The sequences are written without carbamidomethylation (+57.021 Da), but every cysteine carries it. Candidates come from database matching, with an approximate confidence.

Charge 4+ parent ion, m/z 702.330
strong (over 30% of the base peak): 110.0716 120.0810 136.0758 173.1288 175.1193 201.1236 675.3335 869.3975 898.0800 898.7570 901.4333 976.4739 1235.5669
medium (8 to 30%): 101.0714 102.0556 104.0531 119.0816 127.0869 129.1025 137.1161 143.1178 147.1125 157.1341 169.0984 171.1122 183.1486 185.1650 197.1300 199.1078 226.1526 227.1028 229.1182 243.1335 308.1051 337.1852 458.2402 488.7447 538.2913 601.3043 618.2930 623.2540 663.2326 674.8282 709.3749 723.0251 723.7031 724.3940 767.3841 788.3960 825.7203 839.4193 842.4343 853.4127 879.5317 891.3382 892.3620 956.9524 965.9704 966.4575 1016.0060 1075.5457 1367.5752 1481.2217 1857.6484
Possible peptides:
#1 ISMFCHVEPEQVICVHDVSSIYR picked at isotope +1 (0.55)
#2 ISMFCHVEPEQ(deam)VICVHDVSSIYR (0.35)
The extra dalton could be deamidation or an isotope peak.
Marked peaks for the first candidate: {"imm. F": 120.0810, "b2": 201.1236, "imm. H": 110.0716, "a2": 173.1288, "imm. Y": 136.0758, "y1": 175.1193, "y15++": 901.4333, "y22+++": 898.0800, "y10": 1235.5669, "y8": 976.4739, "y11++ 13C": 675.3335, "y7": 839.4193, "y10++": 618.2930, "y13++": 788.3960, "y6": 724.3940, "y9": 1075.5457, "int EP": 227.1028, "imm. M": 104.0531, "y16++": 965.9704, "y11++": 674.8282, "y4": 538.2913, "imm. Q": 101.0714, "y16-H2O++": 956.9524, "y15+++": 601.3043, "y18+++": 723.0251, "int EP-CO": 199.1078, "imm. E": 102.0556, "y8++": 488.7447, "int FC": 308.1051, "int VE": 229.1182}

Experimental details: Organism of origin: Homo sapiens. Experimental condition: material: formalin-fixed paraffin-embedded tumor tissue; clinical group: diffuse large B-cell lymphoma; mixed: patient tumor and super-SILAC cell line standard; extract: tryptic peptides, strong anion exchange fractionation. Proteins were cut into peptides with trypsin. How were the ions fragmented? By HCD.